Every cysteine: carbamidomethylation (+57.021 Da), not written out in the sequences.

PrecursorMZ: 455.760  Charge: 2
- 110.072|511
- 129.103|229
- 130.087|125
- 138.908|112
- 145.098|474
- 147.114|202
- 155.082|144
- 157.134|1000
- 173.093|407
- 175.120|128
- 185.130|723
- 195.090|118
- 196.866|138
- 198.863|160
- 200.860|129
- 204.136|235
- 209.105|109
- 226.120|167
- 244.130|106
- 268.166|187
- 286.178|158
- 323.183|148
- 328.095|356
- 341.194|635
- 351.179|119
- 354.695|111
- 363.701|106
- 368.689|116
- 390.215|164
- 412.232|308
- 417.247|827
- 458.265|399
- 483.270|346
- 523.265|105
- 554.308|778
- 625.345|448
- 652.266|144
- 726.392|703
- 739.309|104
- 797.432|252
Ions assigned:
- 157.134: a2
- 554.308: y6
- 185.130: b2
- 726.392: y8
- 341.194: y3
- 110.072: imm H
- 145.098: int AT-CO
- 625.345: y7
- 173.093: int AT
- 483.270: y5
- 412.232: y4
- 797.432: y9
- 204.136: y2
- 129.103: y1-H2O
- 147.114: y1
- 268.166: b3-H2O
- 226.120: int ATA-H2O
- 390.215: y9-H2O++
- 286.178: b3
- 323.183: y3-H2O
- 155.082: int AT-H2O
- 130.087: y1-NH3
- 351.179: int AAAH
- 195.090: int HG
- 354.695: y8-H2O++
- 209.105: int AH
- 363.701: y8++
- 244.130: int ATA
Match: LATAAAAHGK
Reliability: 0.99
Mods: none
Formula: C39H67N13O12
Calculated mass: 909.5032 Da
Protein's organism: Candida albicans

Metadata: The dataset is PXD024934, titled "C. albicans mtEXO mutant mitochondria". The sample is from Candida albicans. Sample details: material: isolated mitochondria; extract: FASP trypsin digest. Enzyme: trypsin. Acquisition details: instrument LTQ Orbitrap Elite, fragmentation HCD.